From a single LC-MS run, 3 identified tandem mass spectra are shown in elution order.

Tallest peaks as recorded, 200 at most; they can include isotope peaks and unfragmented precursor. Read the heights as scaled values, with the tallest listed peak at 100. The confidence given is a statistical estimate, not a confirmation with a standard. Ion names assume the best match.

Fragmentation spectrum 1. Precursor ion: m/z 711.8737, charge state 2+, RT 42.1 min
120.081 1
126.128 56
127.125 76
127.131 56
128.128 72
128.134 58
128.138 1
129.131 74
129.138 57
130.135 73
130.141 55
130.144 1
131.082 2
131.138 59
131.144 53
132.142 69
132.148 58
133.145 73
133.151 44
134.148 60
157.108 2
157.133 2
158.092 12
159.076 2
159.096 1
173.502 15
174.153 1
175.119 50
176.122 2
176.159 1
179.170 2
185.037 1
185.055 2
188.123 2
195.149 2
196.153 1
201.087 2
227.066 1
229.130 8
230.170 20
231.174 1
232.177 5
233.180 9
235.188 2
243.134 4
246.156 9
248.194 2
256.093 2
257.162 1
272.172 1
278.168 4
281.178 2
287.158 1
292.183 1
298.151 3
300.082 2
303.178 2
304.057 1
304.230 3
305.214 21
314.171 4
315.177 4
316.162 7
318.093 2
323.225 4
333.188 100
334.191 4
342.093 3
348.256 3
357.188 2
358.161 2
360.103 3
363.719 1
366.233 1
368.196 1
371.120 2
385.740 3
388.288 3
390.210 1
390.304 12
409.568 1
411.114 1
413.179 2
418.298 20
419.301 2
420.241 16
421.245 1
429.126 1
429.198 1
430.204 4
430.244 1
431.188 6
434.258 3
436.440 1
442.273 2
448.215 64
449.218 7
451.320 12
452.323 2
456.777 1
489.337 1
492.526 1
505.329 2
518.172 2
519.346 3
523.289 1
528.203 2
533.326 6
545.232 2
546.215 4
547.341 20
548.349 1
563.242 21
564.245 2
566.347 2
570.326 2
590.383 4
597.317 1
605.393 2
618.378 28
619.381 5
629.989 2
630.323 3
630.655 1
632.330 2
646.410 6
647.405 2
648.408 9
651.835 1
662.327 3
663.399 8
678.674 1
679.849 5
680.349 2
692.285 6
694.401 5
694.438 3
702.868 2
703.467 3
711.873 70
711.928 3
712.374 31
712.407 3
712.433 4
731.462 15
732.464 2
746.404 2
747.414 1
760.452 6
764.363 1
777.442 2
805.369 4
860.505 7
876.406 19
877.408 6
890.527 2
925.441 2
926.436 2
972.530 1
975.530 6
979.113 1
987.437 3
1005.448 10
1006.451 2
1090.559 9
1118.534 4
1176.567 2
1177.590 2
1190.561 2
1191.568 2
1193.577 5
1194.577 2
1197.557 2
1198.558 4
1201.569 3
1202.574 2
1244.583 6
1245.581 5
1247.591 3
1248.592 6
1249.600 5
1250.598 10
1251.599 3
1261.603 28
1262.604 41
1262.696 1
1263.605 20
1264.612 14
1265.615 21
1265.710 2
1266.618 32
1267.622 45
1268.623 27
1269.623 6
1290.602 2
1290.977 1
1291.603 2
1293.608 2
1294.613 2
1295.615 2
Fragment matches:
y3	333.188
tag reporter	127.125
tag reporter	129.131
tag reporter	130.135
tag reporter	133.145
tag reporter	128.128
precursor^2	711.873
tag reporter	132.142
y4	448.215
tag reporter	134.148
tag reporter	131.138
tag reporter	128.134
tag reporter	132.148
tag reporter	129.138
tag reporter	126.128
tag reporter	127.131
tag reporter	130.141
tag reporter	131.144
y1	175.119
tag reporter	133.151
precursor^2 13C	712.374
b3	618.378
cleaved tag	305.214
y5	563.242
b1	418.298
b2	547.341
y8	876.406
b4	731.462
y1-NH3	158.092
a1	390.304
y9	1005.448
y2	246.156
b7	1090.559
y2-NH3	229.130
y3-NH3	316.162
b5	860.505
y4 13C	449.218
y8 13C	877.408
b6	975.530
y4-NH3	431.188
y6	692.285
b3 13C	619.381
y4-H2O	430.204
y5-NH3	546.215
internal IE	243.134
y3-H2O	315.177
y3 13C	334.191
y7	805.369
internal EAI	314.171
a3	590.383
y9-H2O	987.437
internal EDD	360.103
a4	703.467
internal EDD-H2O	342.093
a2	519.346
y9 13C	1006.451
internal EA	201.087
b8	1177.590
y1-H2O	157.108
internal DDS-H2O	300.082
internal DDS	318.093
y5-H2O	545.232
internal SA-CO	131.082
b4 13C	732.464
precursor-H2O^2	702.868
y1 13C	176.122
internal SA	159.076
b1 13C	419.301
y5 13C	564.245
internal IED	358.161
b2 13C	548.349
tag reporter	130.144
y1-NH3 13C	159.096
internal AIED	429.198
tag reporter	128.138
Candidate peptides:
1. (+304.21)-LEAIEDDSAR (99%)
Backbone bonds with an ion: 9 of 9
Observed mass: 1421.733 Da
Order taken from the database: none

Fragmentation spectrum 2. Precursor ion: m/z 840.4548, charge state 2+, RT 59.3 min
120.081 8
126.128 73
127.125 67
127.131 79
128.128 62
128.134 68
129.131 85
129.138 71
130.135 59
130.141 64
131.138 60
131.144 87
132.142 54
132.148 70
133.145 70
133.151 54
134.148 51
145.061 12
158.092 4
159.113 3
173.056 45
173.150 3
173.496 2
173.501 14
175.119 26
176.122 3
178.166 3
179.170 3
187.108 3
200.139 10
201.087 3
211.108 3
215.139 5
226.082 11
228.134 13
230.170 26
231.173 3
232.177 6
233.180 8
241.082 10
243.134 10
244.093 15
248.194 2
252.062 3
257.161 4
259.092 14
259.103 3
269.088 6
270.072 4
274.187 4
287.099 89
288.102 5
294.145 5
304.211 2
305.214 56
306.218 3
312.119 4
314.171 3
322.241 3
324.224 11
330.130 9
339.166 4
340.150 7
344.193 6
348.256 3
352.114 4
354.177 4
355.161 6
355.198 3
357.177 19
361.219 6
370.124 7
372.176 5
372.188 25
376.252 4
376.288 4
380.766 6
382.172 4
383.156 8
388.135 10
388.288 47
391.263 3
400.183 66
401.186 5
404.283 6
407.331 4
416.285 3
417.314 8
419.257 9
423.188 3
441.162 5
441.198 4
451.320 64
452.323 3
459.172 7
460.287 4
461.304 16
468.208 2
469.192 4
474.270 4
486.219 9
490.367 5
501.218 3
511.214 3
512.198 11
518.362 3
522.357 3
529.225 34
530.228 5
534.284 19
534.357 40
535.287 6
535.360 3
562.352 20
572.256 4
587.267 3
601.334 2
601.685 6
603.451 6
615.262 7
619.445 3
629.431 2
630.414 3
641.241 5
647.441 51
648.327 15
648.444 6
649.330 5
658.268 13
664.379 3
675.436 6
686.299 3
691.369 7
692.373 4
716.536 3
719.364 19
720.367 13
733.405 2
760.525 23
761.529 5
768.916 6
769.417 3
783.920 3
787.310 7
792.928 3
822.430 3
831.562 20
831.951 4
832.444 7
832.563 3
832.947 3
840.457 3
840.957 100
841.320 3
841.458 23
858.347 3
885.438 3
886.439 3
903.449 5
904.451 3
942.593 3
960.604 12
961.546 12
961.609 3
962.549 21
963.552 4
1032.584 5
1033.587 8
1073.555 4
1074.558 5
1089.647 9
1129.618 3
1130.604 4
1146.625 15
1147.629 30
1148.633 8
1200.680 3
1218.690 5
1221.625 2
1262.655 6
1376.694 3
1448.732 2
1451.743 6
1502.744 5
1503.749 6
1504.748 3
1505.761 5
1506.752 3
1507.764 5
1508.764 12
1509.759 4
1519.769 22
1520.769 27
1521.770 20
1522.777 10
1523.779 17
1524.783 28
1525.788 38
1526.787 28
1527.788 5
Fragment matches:
tag reporter	131.144
tag reporter	129.131
tag reporter	127.131
tag reporter	126.128
tag reporter	129.138
tag reporter	133.145
tag reporter	132.148
tag reporter	128.134
tag reporter	127.125
tag reporter	130.141
tag reporter	128.128
tag reporter	131.138
tag reporter	130.135
cleaved tag	305.214
tag reporter	133.151
tag reporter	132.142
tag reporter	134.148
y1	175.119
b2	534.284
b4	719.364
y11	1146.625
b3	648.327
b4 13C	720.367
y9	961.546
b1	419.257
imm. F	120.081
a4	691.369
b2 13C	535.287
y3-NH3	344.193
y3	361.219
y10	1032.584
b3 13C	649.330
b8 13C	1074.558
b6	903.449
y4	460.287
y1-NH3	158.092
b8	1073.555
y2-NH3	257.161
a4 13C	692.373
y2	274.187
precursor^2	840.457
cleaved tag 13C	306.218
b6 13C	904.451
y1 13C	176.122
a1	391.263
b6-H2O	885.438
y6	664.379
Candidate peptides:
1. (+304.21)-NDNAPSIGFVSVR (90%)
Backbone bonds with an ion: 11 of 12
Observed mass: 1678.895 Da
Order taken from the database: P5-S6

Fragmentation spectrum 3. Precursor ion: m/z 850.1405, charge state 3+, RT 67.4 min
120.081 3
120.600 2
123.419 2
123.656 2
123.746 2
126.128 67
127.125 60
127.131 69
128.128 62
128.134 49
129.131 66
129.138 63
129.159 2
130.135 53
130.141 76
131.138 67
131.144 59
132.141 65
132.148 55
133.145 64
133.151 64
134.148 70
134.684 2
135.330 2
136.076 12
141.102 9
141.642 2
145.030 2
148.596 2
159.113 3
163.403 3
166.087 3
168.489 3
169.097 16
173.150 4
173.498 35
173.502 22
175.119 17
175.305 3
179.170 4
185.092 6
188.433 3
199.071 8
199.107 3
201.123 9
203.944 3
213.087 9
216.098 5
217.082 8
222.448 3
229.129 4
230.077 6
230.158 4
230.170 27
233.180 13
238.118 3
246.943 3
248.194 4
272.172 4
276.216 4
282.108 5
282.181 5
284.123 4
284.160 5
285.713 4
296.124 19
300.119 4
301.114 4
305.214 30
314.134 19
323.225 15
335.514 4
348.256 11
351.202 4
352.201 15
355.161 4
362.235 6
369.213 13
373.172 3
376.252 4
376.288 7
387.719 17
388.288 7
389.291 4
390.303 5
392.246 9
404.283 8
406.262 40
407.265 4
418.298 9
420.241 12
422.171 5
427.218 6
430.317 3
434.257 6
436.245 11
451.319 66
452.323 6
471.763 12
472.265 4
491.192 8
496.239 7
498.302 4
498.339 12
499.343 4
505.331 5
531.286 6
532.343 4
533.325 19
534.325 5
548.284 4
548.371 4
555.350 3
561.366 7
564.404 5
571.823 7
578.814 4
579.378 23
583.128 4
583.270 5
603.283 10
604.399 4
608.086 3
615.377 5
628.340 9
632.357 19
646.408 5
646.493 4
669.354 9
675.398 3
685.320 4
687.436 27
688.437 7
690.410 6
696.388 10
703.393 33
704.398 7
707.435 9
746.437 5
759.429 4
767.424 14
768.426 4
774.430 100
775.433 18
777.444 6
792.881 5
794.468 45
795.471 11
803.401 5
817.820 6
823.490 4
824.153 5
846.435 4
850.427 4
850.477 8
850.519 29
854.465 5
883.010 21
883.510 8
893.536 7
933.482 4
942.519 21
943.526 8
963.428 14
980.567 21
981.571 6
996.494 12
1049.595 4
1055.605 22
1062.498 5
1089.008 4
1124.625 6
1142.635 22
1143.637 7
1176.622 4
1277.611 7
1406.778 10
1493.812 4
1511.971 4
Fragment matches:
b5	774.430
tag reporter	130.141
tag reporter	134.148
tag reporter	127.131
tag reporter	131.138
tag reporter	126.128
y1	451.319
tag reporter	129.131
tag reporter	132.141
tag reporter	133.151
tag reporter	133.145
tag reporter	129.138
tag reporter	128.128
tag reporter	127.125
tag reporter	131.144
tag reporter	132.148
tag reporter	130.135
tag reporter	128.134
y4	794.468
b1	406.262
b4	703.393
cleaved tag	305.214
y2	579.378
b9	1142.635
b8	1055.605
b7	942.519
y6	980.567
internal PDT	314.134
b3	632.357
internal PDT-H2O	296.124
b5 13C	775.433
internal PALS	369.213
y4 13C	795.471
y10	1406.778
y3	707.435
b7 13C	943.526
y5	893.536
y2-H2O	561.366
b9 13C	1143.637
b4 13C	704.398
y3-NH3	690.410
y4-NH3	777.444
internal PDTL	427.218
b9-H2O	1124.625
y6 13C	981.571
y1 13C	452.323
internal PAL	282.181
a5	746.437
internal SPD-H2O	282.108
y11	1493.812
internal SPD	300.119
b1 13C	407.265
a4	675.398
Candidate peptides:
1. (+304.21)-TPEAAPALSPDTLSVSQQK(+304.21) (99%)
Backbone bonds with an ion: 13 of 18
Observed mass: 2547.400 Da
Order taken from the database: P2-E3, P6-A7, P10-L13

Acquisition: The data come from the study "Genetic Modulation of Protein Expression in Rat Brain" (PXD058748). The specimen is from Rattus norvegicus. Sample conditions: material: whole brain. Proteins were proteolysed with trypsin. Instrument used: Orbitrap Fusion. Fragmentation used: HCD.